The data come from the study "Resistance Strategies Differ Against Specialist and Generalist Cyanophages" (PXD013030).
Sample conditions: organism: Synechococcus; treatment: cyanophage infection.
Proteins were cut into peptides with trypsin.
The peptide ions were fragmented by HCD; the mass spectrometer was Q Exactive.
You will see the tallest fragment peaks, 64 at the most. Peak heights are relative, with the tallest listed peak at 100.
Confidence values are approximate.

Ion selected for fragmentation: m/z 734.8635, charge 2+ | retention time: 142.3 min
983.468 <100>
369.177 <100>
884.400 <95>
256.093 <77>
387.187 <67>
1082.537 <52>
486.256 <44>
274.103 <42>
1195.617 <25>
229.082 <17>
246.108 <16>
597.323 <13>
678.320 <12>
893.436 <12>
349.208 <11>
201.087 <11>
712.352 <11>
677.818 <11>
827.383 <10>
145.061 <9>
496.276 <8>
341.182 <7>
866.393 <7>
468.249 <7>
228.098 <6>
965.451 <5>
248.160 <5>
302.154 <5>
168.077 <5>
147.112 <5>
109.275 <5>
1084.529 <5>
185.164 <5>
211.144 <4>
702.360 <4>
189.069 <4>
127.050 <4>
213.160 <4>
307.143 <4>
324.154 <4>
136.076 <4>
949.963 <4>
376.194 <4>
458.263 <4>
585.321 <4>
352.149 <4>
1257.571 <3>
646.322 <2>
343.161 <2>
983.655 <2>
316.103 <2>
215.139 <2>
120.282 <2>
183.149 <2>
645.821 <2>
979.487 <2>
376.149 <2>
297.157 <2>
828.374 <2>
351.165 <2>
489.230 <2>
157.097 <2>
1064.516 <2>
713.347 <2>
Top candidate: (+57.02)-DTLVVGDDTFTTK
Match probability: 65%
Next best: D(+57.02)TLVVGDDTFTTK (5%)
Neutral mass: 1467.712 Da
Ions assigned under the best match:
* 983.468 = y9+
* 369.177 = b3-H2O+
* 884.400 = y8+
* 256.093 = b2-H2O+
* 387.187 = b3+
* 1082.537 = y10+
* 486.256 = b4+
* 274.103 = b2+
* 1195.617 = y11+
* 246.108 = a2+
* 597.323 = y5+
* 349.208 = y3+
* 712.352 = y6+
* 827.383 = y7+
* 145.061 = a1+
* 496.276 = y4+
* 866.393 = y8-H2O+
* 468.249 = b4-H2O+
* 965.451 = y9-H2O+
* 248.160 = y2+
* 147.112 = y1+
* 185.164 = int LV-CO
* 213.160 = int LV
* 458.263 = a4+
* 585.321 = b5+
* 215.139 = int TL
* 157.097 = int VG
* 1064.516 = y10-H2O+